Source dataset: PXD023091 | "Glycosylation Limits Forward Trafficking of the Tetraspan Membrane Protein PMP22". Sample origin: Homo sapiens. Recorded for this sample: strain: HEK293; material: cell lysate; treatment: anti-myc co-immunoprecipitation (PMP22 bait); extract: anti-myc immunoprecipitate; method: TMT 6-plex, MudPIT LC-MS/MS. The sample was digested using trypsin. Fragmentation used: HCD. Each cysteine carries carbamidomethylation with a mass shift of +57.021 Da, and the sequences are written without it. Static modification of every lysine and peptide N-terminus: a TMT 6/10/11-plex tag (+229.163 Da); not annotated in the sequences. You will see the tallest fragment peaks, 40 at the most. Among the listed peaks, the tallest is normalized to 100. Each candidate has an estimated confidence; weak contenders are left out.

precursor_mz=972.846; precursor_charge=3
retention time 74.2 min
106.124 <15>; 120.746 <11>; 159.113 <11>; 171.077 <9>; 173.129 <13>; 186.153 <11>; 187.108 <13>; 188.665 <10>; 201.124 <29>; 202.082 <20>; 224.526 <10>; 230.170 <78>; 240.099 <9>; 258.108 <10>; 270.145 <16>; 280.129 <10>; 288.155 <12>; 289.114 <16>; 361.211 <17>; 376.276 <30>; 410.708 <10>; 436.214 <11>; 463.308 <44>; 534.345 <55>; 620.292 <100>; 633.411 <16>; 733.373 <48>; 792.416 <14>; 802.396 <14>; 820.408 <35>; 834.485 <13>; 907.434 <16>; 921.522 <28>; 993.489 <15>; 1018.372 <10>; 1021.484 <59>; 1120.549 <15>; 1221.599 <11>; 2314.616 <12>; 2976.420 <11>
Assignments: 159.11 = int. VS-CO, 173.13 = int. LS-CO, 187.11 = int. VS, 201.12 = int. LS, 202.08 = int. SN, 230.17 = tag ion, 270.15 = int. LSS-H2O, 288.16 = int. LSS, 289.11 = int. SSN, 361.21 = b1, 376.28 = y1, 463.31 = y2, 534.35 = y3, 620.29 = b4, 633.41 = y4, 733.37 = b5, 792.42 = a6, 802.40 = b6-H2O, 820.41 = b6, 834.49 = y6, 907.43 = b7, 921.52 = y7, 993.49 = a8, 1021.48 = b8, 1120.55 = b9, 1221.60 = b10
Call: MSGDLSSNVTVSVTSSTISSNVASK
Confidence: 0.99
PTMs: only the fixed ones | Monoisotopic mass: 2915.5163 Da | Source protein: Keratin, type II cytoskeletal 2 epidermal (KRT2, P35908) | Location: 491-515 | Organism: Homo sapiens | Order not shown by the fragments: S2-D4, V11-I18, S20-N21